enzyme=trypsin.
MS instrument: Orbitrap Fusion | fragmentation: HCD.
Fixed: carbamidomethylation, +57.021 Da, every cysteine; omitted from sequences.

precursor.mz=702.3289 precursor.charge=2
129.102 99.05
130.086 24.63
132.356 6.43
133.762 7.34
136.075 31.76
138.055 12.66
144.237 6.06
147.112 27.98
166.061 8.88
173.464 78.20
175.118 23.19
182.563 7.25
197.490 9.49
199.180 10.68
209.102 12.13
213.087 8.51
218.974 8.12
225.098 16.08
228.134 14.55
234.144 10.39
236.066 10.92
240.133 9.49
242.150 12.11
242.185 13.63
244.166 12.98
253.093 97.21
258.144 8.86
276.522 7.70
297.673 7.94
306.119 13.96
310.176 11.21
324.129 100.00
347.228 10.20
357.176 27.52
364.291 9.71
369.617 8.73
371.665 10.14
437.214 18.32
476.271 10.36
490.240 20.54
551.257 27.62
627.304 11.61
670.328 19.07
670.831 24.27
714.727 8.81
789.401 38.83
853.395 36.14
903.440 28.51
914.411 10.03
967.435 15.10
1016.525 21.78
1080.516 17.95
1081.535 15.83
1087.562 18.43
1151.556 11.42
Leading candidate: DHALNPEHPAM(+15.99)R, probability 0.99
Modified residues: oxidation on M11
Chemical formula: C58H90N20O19S
Calculated mass: 1402.6412 Da
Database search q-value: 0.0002
Neutral mass: 1402.643 Da
Order not fixed by the main ion series: D1-H2, P6-E7, P9-M11
Assigned peaks: 175.118 y1+; 225.098 a2+; 253.093 b2+; 306.119 b3-H2O+; 324.129 b3+; 437.214 b4+; 490.240 y4+; 551.257 b5+; 627.304 y5+; 670.328 prec-CH4SO++; 670.831 prec-CH4SO++ isotope; 789.401 y7-CH4SO+; 853.395 y7+; 903.440 y8-CH4SO+; 914.411 b8+; 967.435 y8+; 1016.525 y9-CH4SO+; 1080.516 y9+; 1087.562 y10-CH4SO+; 1151.556 y10+